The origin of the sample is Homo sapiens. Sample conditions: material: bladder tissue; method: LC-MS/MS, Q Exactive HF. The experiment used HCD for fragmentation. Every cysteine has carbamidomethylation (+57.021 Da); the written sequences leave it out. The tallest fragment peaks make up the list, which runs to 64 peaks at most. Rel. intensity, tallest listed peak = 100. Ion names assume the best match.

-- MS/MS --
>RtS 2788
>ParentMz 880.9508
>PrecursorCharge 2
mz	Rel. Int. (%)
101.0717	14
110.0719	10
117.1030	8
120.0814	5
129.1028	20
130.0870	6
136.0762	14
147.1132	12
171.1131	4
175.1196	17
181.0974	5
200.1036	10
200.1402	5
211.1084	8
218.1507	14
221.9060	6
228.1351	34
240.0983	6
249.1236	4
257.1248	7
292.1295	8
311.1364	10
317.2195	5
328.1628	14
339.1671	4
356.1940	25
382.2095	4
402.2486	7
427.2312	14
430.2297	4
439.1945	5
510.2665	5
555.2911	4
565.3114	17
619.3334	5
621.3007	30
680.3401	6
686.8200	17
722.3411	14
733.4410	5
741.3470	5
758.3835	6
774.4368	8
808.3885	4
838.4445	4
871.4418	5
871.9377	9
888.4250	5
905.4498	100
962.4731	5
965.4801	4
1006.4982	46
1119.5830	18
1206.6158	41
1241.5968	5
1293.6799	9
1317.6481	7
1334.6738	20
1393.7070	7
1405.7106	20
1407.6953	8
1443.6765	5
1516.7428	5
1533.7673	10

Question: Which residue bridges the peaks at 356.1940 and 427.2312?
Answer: The residue matching the gap of 71.0372 is alanine (A), residue mass 71.0371.

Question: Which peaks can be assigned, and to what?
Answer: Q immonium (101.0717); Y immonium (136.0762); y1 (175.1196); internal QA (200.1036); a2 (200.1402); b2-NH3 (211.1084); b2 (228.1351); internal QQ (257.1248); internal QQA (328.1628); b3-NH3 (339.1671); b3 (356.1940); y3 (402.2486); b4 (427.2312); internal QSLT (430.2297); b5 (555.2911); y4 (565.3114); y5 (680.3401); y13-H2O++ (758.3835); b8-H2O (838.4445); y7-NH3 (888.4250); y7 (905.4498); y8 (1006.4982); y9 (1119.5830); y10 (1206.6158); y11-NH3 (1317.6481); y11 (1334.6738); y12 (1405.7106); y13-NH3 (1516.7428); y13 (1533.7673)

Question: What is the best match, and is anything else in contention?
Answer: VQQAQSLTPQDYNLR
P(correct): 99%
Alternatives: none

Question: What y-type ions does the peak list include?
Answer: y1, y3, y4, y5, y7, y8, y9, y10, y11, y12 and y13.

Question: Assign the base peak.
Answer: The signal at m/z 905.4498 corresponds to y7, namely the last 7 residues (PQDYNLR), charge 1+.

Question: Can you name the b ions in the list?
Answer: b2, b3, b4 and b5.